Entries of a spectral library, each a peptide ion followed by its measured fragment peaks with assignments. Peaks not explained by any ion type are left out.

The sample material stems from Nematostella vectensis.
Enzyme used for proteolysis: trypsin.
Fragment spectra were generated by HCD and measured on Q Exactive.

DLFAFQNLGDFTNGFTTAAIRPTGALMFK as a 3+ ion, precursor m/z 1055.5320
219.1126: I = 8.58 = internal-FA
229.1182: I = 37.10 = b2
243.1093: I = 6.24 = internal-QN
276.1336: I = 9.93 = internal-FQ
294.1808: I = 14.49 = y2
376.1866: I = 54.30 = b3
390.1765: I = 8.07 = internal-FQN
425.2214: I = 7.19 = y3
447.2243: I = 44.20 = b4
594.2906: I = 11.64 = b5
722.3487: I = 8.21 = b6
739.4119: I = 8.74 = y14++
819.3737: I = 7.58 = b7-NH3
836.3958: I = 7.97 = b7
841.4561: I = 11.43 = y16++
864.4601: I = 9.36 = y8
898.4788: I = 14.93 = y17++
949.0052: I = 25.71 = y18++
1020.5740: I = 13.99 = y9
1022.5384: I = 27.32 = y19++
1023.0352: I = 41.40 = y19++ 13C
1080.0435: I = 18.11 = y20++
1099.5474: I = 9.80 = y21-H2O++
1108.5602: I = 100.00 = y21++
1133.6503: I = 5.61 = y10
1165.1041: I = 30.50 = y22++
1204.6951: I = 10.87 = y11
1213.6029: I = 15.12 = y23-NH3++
1222.1307: I = 45.95 = y23++
1250.1362: I = 12.03 = b23++
1275.7286: I = 7.63 = y12
1277.1508: I = 6.33 = y24-H2O++
1277.6495: I = 29.34 = y24-NH3++
1286.1686: I = 17.33 = y24++
1305.6323: I = 19.24 = b25-NH3++
1351.1837: I = 6.73 = y25-NH3++
1359.6895: I = 24.79 = y25++
1395.2064: I = 8.35 = y26++
1395.6978: I = 16.45 = y26++ 13C
1477.8289: I = 11.86 = y14
1681.8890: I = 7.81 = y16
1795.9508: I = 8.58 = y17
Conf.: 99%